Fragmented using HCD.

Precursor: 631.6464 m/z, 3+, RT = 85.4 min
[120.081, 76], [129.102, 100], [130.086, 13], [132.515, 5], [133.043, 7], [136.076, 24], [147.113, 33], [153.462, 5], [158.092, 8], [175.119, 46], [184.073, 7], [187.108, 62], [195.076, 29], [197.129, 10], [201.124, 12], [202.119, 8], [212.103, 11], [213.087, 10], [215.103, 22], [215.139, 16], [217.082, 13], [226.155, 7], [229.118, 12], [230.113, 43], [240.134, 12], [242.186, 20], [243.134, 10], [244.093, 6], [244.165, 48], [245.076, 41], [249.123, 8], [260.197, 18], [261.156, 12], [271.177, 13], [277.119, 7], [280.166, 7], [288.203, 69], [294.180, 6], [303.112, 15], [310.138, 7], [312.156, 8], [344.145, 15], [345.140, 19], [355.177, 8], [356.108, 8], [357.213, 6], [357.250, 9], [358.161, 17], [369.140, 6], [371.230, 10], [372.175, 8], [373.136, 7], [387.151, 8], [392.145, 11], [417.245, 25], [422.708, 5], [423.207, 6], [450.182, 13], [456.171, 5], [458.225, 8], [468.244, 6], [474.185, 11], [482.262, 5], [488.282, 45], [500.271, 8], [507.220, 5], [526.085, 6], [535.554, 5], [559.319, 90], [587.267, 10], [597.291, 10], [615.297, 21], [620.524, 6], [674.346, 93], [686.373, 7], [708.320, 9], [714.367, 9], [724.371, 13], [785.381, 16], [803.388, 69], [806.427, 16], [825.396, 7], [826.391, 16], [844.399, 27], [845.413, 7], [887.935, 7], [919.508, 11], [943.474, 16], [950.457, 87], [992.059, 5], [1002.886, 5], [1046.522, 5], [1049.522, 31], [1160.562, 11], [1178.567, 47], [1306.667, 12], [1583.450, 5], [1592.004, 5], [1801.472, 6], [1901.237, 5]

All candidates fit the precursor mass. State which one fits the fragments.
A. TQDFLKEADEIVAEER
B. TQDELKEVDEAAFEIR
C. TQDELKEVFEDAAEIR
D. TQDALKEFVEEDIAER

C, sequence TQDELKEVFEDAAEIR.

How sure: 0.99
Fragment annotation:
  120.081 imm F
  158.092 y1-NH3
  175.119 y1
  201.124 int. EV-CO
  202.119 a2
  212.103 b2-H2O
  213.087 b2-NH3
  215.139 int. EL-CO
  217.082 int. DE-CO
  229.118 int. EV
  230.113 b2
  242.186 int. LK
  243.134 int. EL
  244.093 int. QD
  245.076 int. DE
  249.123 int. FE-CO
  271.177 y2-NH3
  277.119 int. FE
  280.166 y5^2
  288.203 y2
  345.140 b3
  357.213 int. KEV
  358.161 int. DEL
  371.230 int. ELK
  373.136 int. QDE
  387.151 int. EDAA
  392.145 int. FED
  417.245 y3
  422.708 b7^2
  456.171 b4-H2O
  474.185 b4
  488.282 y4
  500.271 int. ELKE
  559.319 y5
  587.267 b5
  674.346 y6
  785.381 y7-H2O
  803.388 y7
  826.391 b7-H2O
  844.399 b7
  887.935 y15-NH3^2
  943.474 b8
  950.457 y8
  1049.522 y9
  1160.562 y10-H2O
  1178.567 y10
  1306.667 y11